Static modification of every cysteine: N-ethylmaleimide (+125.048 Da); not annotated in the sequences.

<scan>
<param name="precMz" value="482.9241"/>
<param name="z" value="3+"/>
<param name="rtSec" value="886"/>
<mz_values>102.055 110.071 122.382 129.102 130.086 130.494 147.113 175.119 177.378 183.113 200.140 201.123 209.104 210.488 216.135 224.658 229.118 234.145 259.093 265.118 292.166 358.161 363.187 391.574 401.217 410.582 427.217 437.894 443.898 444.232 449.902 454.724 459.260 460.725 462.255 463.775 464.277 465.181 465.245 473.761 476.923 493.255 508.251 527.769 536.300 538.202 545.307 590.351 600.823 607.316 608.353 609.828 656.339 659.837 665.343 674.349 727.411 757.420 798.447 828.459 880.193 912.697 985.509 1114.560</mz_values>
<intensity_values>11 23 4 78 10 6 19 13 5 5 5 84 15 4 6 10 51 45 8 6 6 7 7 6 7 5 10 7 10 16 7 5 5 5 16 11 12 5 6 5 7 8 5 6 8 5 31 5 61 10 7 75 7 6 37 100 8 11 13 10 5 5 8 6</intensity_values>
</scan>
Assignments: Imm-E 102.055 | Imm-H 110.071 | y1-H2O 129.102 | y1-NH3 130.086 | y1 147.113 | int KA 200.140 | a2 201.123 | int AH 209.104 | y2-H2O 216.135 | b2 229.118 | y2 234.145 | int EE 259.093 | int YK 292.166 | b3 358.161 | y3 363.187 | y11+++ 449.902 | y4 462.255 | y8++ 463.775 | y8++ 13C 464.277 | p-H2O+++ 476.923 | b8++ 493.255 | y9-H2O++ 536.300 | y9++ 545.307 | y5 590.351 | y10-H2O++ 600.823 | b10++ 607.316 | y10++ 609.828 | y11-H2O++ 665.343 | y11++ 674.349 | y6 727.411 | y7 798.447 | b8 985.509
Rank 1: VEEYKAHKVESK
How sure: 0.99
Modified residues: none
Elemental formula: C64H103N17O21
Monoisotopic mass: 1445.7514 Da
Mass error: -0.7 ppm
Cleavages seen: 11 of 11
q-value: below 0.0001
Protein match: Toutatis, isoform E (tou, A8DYA3)
Residues: 2039-2050
Taxon: Drosophila melanogaster
Precursor neutral mass: 1445.750 Da
Residues the ladder does not order: none

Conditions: Biological source: Drosophila melanogaster. Experimental condition: strain: S2R+; material: cells; genotype: control knockdown (lacZ dsRNA). The protease used was trypsin. Fragmentation by HCD; spectra measured on Q Exactive Plus.